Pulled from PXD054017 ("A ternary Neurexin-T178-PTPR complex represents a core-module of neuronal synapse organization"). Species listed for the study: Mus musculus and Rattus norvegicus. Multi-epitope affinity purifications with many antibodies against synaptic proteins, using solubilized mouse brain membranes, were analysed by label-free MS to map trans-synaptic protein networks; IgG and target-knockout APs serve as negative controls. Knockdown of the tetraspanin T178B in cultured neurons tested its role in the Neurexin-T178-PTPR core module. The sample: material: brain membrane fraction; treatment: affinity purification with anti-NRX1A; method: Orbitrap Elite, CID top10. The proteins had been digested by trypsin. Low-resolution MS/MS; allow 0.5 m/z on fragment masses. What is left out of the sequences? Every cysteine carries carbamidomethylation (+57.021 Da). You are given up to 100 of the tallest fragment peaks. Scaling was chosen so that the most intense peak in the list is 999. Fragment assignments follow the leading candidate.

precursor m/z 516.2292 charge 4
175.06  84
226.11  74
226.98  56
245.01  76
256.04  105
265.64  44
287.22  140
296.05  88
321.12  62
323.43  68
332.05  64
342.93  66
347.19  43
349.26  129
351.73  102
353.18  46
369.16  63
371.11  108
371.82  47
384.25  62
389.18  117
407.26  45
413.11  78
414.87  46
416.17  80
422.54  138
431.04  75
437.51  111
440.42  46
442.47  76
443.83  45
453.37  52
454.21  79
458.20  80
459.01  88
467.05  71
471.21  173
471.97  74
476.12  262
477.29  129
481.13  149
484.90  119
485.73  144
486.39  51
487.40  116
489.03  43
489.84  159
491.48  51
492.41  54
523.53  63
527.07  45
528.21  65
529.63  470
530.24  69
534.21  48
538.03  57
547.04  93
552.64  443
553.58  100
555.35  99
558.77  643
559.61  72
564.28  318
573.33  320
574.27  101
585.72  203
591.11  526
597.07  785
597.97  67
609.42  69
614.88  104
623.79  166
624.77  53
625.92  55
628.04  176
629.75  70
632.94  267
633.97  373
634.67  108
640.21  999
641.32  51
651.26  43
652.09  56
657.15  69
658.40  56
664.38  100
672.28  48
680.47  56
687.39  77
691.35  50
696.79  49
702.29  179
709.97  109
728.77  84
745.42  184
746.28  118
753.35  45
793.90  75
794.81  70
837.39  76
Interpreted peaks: 175.06 = y1 +R, 349.26 = y3 +SS, 486.39 = y4 +H, 573.33 = y5 +S, 702.29 = y6 +E, 351.73 = y6^2, 564.28 = y10^2, 632.94 = y11^2 +H, 422.54 = y11^3, 529.63 = y14^3 +PPK, 558.77 = y15^3 +S, 597.07 = y16^3 +D, 640.21 = y17^3 +E, 389.18 = b4, 476.12 = b5 +S, 256.04 = b3-H2O, 458.20 = b5-H2O, 287.22 = y5^2 or b6^2, 745.42 = y13^2 or b14^2, 574.27 = y5 M+1
Candidate: GSEDSPPKHSSNHESHSSR
Conf.: 99%
Modifications: none; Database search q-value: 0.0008; Measured neutral mass: 2060.888 Da; Order taken from the database: G1-S2, P6-K8, S10-H13